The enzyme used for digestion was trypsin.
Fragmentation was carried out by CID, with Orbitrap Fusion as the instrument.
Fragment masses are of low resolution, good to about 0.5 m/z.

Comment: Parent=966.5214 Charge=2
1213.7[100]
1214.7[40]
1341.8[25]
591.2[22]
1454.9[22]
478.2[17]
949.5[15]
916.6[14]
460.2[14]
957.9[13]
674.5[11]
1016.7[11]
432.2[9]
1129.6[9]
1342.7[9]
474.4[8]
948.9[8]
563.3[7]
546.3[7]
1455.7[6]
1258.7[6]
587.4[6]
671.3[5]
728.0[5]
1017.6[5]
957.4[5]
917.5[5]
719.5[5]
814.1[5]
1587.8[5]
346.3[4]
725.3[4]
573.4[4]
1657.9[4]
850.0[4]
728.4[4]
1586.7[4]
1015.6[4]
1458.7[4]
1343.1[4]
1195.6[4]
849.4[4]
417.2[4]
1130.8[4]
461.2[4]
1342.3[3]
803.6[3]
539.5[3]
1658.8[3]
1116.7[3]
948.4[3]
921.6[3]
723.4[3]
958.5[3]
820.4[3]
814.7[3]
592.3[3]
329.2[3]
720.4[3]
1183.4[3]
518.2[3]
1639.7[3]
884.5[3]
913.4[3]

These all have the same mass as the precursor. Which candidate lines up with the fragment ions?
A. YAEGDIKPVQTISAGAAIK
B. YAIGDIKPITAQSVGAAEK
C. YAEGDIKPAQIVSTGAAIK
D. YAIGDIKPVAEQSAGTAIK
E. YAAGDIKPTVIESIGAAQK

Choice E, YAAGDIKPTVIESIGAAQK.

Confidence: confident
Matched peaks: y12 (1213.7) | y12 13C (1214.7) | y13 (1341.8) | b6 (591.2) | y14 (1454.9) | b5 (478.2) | y9 (916.6) | b5-H2O (460.2) | y7 (674.5) | b10 (1016.7) | b11 (1129.6) | y5 (474.4) | a6 (563.3) | y14 13C (1455.7) | b12 (1258.7) | y6 (587.4) | y14(2+) (728.0) | b10 13C (1017.6) | b9 (917.5) | b7 (719.5) | y16(2+) (814.1) | y3 (346.3) | b6-H2O (573.4) | b17 (1657.9) | y10 (1015.6) | b14 (1458.7) | y4 (417.2) | b11 13C (1130.8) | y8 (803.6) | b17 13C (1658.8) | y11 (1116.7) | b6 13C (592.3) | y3-NH3 (329.2) | b7 13C (720.4)